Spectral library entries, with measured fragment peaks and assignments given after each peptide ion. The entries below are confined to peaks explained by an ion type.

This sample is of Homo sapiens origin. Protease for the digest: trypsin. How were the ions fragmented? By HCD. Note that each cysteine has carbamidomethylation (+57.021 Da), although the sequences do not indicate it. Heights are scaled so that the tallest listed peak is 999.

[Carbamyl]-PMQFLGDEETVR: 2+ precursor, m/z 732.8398
<120.081, 489> F immonium|<175.119, 262> y1
<244.111, 631> a2|<272.106, 965> b2
<375.236, 98> y3|<400.165, 479> b3
<504.281, 144> y4|<547.232, 132> b4
<633.321, 586> y5|<788.350, 88> y7-17
<805.369, 999> y7|<918.455, 713> y8
<1065.521, 756> y9|<1175.562, 102> y10-18
<1176.552, 305> y10-17|<1193.582, 620> y10
Assignment confidence: near certain, 99%